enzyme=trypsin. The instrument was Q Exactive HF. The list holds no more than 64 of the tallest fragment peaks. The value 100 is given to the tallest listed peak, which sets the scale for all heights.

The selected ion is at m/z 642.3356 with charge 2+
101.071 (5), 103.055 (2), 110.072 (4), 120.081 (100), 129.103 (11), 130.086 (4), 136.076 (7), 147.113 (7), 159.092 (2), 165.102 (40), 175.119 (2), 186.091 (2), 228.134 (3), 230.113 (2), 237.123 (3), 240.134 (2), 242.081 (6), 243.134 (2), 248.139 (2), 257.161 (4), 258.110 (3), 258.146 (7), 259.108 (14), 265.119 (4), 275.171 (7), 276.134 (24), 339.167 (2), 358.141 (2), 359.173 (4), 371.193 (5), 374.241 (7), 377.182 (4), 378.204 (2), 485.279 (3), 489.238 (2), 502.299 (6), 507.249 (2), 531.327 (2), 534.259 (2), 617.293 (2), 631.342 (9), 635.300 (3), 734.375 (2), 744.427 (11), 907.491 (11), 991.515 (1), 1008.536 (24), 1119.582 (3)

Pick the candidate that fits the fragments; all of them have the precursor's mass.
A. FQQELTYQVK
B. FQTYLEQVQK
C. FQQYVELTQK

Answer: B

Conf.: 0.99
Ions assigned:
ion	m/z
imm(Q)	101.071
imm(F)	120.081
y1-H2O	129.103
y1-NH3	130.086
imm(Y)	136.076
y1	147.113
int QV	228.134
int QT	230.113
int TY-CO	237.123
int LE	243.134
a2	248.139
y2-H2O	257.161
int EQ	258.110
y2-NH3	258.146
b2-NH3	259.108
int TY	265.119
y2	275.171
b2	276.134
b3-H2O	359.173
int LEQ	371.193
y3	374.241
b3	377.182
int TYL	378.204
y4	502.299
int TYLE	507.249
int YLEQ	534.259
y5	631.342
y6	744.427
y7	907.491
y8-NH3	991.515
y8	1008.536